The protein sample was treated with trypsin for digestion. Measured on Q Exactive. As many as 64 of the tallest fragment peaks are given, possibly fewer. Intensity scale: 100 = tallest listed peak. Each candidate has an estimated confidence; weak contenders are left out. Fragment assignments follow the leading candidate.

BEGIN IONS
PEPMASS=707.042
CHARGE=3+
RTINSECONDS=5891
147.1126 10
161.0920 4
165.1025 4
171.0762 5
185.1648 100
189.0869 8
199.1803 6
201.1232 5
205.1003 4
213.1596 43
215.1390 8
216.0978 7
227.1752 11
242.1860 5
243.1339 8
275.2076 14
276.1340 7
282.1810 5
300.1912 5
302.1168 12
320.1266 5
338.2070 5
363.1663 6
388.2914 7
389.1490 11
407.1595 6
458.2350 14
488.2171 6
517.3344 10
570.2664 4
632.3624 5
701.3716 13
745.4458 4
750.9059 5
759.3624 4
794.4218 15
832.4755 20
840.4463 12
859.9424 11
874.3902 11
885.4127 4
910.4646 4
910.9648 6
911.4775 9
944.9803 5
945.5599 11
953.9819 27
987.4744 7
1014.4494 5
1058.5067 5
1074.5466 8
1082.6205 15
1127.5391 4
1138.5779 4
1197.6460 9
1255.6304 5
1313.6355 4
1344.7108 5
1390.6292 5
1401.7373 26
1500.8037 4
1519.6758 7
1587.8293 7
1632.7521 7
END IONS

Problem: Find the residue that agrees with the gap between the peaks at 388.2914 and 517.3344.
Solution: The match is glutamate (E): gap 129.0430, residue mass 129.0426.

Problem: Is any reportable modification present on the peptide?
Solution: None to report.

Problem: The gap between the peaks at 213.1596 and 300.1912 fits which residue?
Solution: Measured gap 87.0316 versus residue mass 87.0320: a match to serine (S).

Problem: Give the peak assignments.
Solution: [(147.1126, "y1"), (161.0920, "internal-ST-CO"), (171.0762, "internal-ST-H2O"), (185.1648, "a2"), (189.0869, "internal-ST"), (201.1232, "internal-LS"), (213.1596, "b2"), (215.1390, "internal-EL-CO"), (242.1860, "internal-LK"), (243.1339, "internal-EL"), (275.2076, "y2"), (282.1810, "b3-H2O"), (300.1912, "b3"), (302.1168, "internal-STM-H2O"), (320.1266, "internal-STM"), (388.2914, "y3"), (407.1595, "internal-STMS"), (517.3344, "y4"), (632.3624, "y5"), (701.3716, "y12++"), (745.4458, "y6"), (750.9059, "y13++"), (794.4218, "y14++"), (832.4755, "y7"), (859.9424, "y15++"), (910.4646, "y16++"), (910.9648, "y16++ iso1"), (944.9803, "y17-H2O++"), (945.5599, "y8"), (953.9819, "y17++"), (1082.6205, "y9"), (1197.6460, "y10"), (1344.7108, "y11"), (1401.7373, "y12"), (1500.8037, "y13"), (1587.8293, "y14")]

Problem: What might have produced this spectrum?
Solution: VLSTMSVGFDHLSLDELKK
ID confidence: 99%

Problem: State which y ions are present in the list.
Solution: y1, y2, y3, y4, y5, y6, y7, y8, y9, y10, y11, y12, y13, y14, y15, y16 and y17.